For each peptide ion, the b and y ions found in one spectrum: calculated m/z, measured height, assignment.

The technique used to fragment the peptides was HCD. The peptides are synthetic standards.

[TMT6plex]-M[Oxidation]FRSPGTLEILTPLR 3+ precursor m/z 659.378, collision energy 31
175.119	999	y1
288.203	30	y2
340.691	200	b3²⁺
377.206	70	b1
384.207	260	b4²⁺
385.256	260	y3
461.244	30	b6²⁺
486.303	370	y4
511.768	90	b7²⁺
524.274	20	b2
568.310	130	b8²⁺
599.388	490	y5
605.364	60	y11²⁺
632.831	549	b9²⁺
648.880	30	y12²⁺
689.374	400	b10²⁺
712.472	500	y6
726.930	50	y13²⁺
745.916	360	b11²⁺
796.439	490	b12²⁺
800.464	210	y14²⁺
841.514	380	y7
901.508	200	b14²⁺
954.598	150	y8
1055.646	30	y9
1112.667	60	y10
1209.720	310	y11
1264.656	40	b9
1296.752	70	y12

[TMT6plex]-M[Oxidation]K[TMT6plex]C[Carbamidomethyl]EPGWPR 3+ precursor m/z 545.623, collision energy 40
175.119	340	y1
272.172	250	y2
306.666	20	y5²⁺
367.735	10	b2²⁺
377.206	20	b1
447.751	20	b3²⁺
458.251	40	y3
512.272	60	b4²⁺
515.273	70	y4
560.798	10	b5²⁺
589.309	100	b6²⁺
612.325	999	y5
629.832	290	y8²⁺
682.349	20	b7²⁺
741.368	110	y6
901.398	120	y7

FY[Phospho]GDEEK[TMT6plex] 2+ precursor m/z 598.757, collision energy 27
376.276	390	y1
391.105	919	b2
448.127	160	b3
505.318	350	y2
525.223	90	y6²⁺
563.154	240	b4
634.361	280	y3
692.196	90	b5
749.388	140	y4
806.409	999	y5
821.239	50	b6
1049.439	160	y6

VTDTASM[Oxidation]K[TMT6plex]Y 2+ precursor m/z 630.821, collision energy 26
201.123	280	b2
417.198	210	b4
473.249	100	y6²⁺
488.235	130	b5
530.763	120	y7²⁺
539.339	270	y2
540.284	300	b8²⁺
581.287	200	y8²⁺
686.374	270	y3
773.406	999	y4
844.444	440	y5
945.491	200	y6

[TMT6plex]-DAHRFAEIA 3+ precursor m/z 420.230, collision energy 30
203.139	20	y2
345.197	40	b1
355.201	40	b4²⁺
416.234	10	b2
428.735	20	b5²⁺
464.254	120	b6²⁺
528.775	999	b7²⁺
585.317	50	b8²⁺